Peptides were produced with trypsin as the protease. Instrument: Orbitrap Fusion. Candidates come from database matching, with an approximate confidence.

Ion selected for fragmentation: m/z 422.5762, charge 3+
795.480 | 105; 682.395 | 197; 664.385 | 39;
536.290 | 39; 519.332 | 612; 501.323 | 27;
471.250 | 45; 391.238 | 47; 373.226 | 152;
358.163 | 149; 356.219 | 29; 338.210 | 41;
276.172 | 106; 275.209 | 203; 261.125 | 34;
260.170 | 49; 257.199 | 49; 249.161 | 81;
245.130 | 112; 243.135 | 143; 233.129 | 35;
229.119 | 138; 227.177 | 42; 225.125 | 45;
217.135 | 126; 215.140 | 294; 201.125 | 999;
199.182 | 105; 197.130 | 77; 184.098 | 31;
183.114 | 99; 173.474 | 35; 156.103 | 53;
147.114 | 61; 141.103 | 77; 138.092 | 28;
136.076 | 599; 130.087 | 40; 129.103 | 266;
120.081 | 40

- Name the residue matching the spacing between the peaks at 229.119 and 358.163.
  They sit 129.044 apart, and that matches glutamate (E) (residue mass 129.043).

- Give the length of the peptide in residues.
  It has 10 residues.

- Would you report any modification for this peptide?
  No modification to report.

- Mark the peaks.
  a2 = 201.13, y4 = 519.33, immonium Y = 136.08, internal LE-CO = 215.14, y1-H2O = 129.10, y2 = 275.21, y5 = 682.40, internal PFK = 373.23, b3 = 358.16, internal LE = 243.14, b2 = 229.12, internal PF-CO = 217.14, internal PF = 245.13, internal FK = 276.17, y6 = 795.48, internal LL-CO = 199.18, y1 = 147.11, y4++ = 260.17, y2-H2O = 257.20, internal LE-H2O = 225.13, b4 = 471.25, internal LL = 227.18, internal LEL-H2O = 338.21, immonium F = 120.08, y1-NH3 = 130.09, internal YPFK = 536.29, internal YP-CO = 233.13, internal YP = 261.13, internal LEL = 356.22, y4-H2O = 501.32

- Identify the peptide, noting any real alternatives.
  1. DLELLYPFKK: 99%

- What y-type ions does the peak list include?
  y1, y2, y4, y5 and y6.